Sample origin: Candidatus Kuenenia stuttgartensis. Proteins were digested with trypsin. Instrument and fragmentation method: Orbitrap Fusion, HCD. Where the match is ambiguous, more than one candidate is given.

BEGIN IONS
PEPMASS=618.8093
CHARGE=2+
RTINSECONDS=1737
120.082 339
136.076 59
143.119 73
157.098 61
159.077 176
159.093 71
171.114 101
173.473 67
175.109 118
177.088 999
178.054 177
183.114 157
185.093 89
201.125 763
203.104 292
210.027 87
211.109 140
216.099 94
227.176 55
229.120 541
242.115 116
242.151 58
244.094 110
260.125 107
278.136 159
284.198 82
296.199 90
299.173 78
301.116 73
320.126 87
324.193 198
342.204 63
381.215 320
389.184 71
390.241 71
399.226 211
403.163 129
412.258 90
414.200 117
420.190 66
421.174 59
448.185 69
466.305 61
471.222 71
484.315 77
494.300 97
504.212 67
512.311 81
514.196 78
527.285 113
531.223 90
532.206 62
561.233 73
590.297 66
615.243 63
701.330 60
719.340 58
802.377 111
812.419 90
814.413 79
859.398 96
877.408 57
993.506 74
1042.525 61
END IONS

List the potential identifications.
EVIGLQDGFTTG
ID confidence: confident

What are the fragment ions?
y2: 177.088
y3: 278.136
b2: 229.120
b3: 342.204
b4: 399.226
b5: 512.311
b8: 812.419
y2-18: 159.077
y3-18: 260.125
y9-18: 877.408
b2-18: 211.109
b3-18: 324.193
b4-18: 381.215
b5-18: 494.300
b10-18: 1042.525
a2: 201.125
a5: 484.315
int IG-28: 143.119
int IG: 171.114
int TT-28: 175.109
int TT-18: 185.093
int TT: 203.104
int QD-28: 216.099
int LQ: 242.151
int QD: 244.094
int IGL: 284.198
int GLQ: 299.173
int QDG: 301.116
int DGF: 320.126
int IGLQ: 412.258
int GLQD: 414.200
int DGFT: 421.174
int QDGF: 448.185
imm(F): 120.082

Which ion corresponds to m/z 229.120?
The m/z 229.120 peak is b2, meaning the first 2 residues (EV), charge 1+.

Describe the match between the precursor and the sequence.
Calculated m/z: 618.8090; error: +0.5 ppm.

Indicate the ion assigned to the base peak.
m/z 177.088 represents y2, namely the last 2 residues (TG), charge 1+.

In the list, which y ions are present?
y2 and y3.